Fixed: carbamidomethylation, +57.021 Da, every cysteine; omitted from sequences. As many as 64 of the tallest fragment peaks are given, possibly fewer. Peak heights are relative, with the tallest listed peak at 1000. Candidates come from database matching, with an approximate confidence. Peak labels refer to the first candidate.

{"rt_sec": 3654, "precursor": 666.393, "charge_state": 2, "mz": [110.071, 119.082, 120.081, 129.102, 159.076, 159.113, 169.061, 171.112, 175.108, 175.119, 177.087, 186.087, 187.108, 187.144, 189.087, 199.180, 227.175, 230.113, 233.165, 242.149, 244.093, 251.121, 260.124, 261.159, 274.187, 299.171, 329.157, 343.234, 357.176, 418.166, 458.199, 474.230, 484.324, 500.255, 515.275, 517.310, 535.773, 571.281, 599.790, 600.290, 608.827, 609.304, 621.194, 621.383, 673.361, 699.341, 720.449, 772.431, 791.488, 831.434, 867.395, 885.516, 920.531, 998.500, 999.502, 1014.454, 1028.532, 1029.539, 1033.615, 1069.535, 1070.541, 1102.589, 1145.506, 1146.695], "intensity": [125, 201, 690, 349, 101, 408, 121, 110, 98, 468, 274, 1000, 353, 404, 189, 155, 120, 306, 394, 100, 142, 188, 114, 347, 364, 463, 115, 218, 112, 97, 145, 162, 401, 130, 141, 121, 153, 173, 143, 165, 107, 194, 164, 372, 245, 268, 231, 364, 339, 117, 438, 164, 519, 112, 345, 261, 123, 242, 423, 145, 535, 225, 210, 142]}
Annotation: 186.09 b2+, 920.53 y8+, 175.12 y1+, 299.17 b3+, 1033.62 y9+, 484.32 y4+, 621.38 y5+, 791.49 y7+, 720.45 y6+, 1146.70 y10+, 110.07 immonium H, 517.31 y9++, 169.06 b2-NH3+, 831.43 b8-NH3+
Assignment: GQILEAVHPVIR
Match confidence: 99%
Modified residues: none
Formula: C60H102N18O16
Matched intensity: 30%
Backbone bonds with an ion: 8 of 11
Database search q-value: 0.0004
Precursor neutral mass: 1330.771 Da
Order not shown by the fragments: G1-Q2, P9-I11

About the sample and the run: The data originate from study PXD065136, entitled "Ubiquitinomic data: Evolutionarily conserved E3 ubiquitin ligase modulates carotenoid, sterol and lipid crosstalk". The specimen is from Phaffia rhodozyma. Sample details: strain: CBS 6938; material: cells; time: 12 h culture; extract: K-ε-GG ubiquitin remnant peptide enrichment. Digestion enzyme: trypsin. Which instrument and fragmentation? Q Exactive HF-X and HCD.